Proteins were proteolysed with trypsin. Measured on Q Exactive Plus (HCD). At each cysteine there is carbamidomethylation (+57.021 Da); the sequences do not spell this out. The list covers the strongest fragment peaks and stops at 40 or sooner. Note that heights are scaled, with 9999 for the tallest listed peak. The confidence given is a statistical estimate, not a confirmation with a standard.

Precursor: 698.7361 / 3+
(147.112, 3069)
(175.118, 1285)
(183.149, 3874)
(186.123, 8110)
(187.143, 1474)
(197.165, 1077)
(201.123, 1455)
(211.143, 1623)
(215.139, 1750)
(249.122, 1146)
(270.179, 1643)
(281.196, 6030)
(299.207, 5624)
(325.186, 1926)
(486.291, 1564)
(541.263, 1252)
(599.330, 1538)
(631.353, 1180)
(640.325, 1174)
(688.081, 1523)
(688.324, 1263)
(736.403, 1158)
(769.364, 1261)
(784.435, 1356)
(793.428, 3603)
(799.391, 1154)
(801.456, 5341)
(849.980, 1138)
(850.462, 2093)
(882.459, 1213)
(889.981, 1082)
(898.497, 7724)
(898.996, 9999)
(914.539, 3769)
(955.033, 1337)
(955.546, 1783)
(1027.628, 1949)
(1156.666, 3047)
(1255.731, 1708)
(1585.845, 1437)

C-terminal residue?
Lysine, symbol K.

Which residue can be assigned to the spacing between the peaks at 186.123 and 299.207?
gap=113.084; residue=leucine or isoleucine (L/I); residue mass=113.084

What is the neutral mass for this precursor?
In daltons, 2093.186, from (m/z − 1.00728) × 3.

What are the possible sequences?
GKLPINSEVEILGIREAQK
How sure: 99%
Other candidates: none

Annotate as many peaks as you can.
898.996: y16 2+ isotope, 186.123: b2, 898.497: y16 2+, 281.196: b3-H2O, 299.207: b3, 801.456: y7, 183.149: internal LP-CO, 914.539: y8, 793.428: y14 2+, 147.112: y1, 1156.666: y10, 1027.628: y9, 325.186: internal PIN, 1255.731: y11, 211.143: internal LP, 599.330: y16 3+, 1585.845: y14, 784.435: y7-NH3, 955.033: y17 2+, 541.263: internal PINSE, 631.353: y5, 640.325: internal PINSEV, 736.403: y13 2+, 889.981: y16-NH3 2+